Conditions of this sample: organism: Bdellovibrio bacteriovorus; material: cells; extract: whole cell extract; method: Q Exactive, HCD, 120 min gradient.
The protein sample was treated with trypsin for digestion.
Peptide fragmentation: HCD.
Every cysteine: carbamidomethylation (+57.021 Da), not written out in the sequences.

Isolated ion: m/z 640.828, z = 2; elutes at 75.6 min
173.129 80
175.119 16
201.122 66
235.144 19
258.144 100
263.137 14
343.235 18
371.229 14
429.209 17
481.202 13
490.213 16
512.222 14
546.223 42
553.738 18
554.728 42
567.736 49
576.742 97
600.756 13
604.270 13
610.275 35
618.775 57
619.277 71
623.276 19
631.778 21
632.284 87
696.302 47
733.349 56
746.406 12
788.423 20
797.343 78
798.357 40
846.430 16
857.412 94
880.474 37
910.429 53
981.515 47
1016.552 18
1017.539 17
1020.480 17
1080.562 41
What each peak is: 173.129 a2; 201.122 b2; 258.144 b3; 343.235 a4; 371.229 b4; 696.302 y7; 733.349 y8-CH4SO; 797.343 y8; 846.430 y9-CH4SO; 910.429 y9
Top candidate: SLGLLTGSNM[Oxidation]SGK
Match confidence: 90%
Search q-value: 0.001 | Protein match: DNA mismatch repair protein MutS (B9G79_04695, A0A1Z3N612) | Residues: 430-442 | Measured neutral mass: 1279.641 Da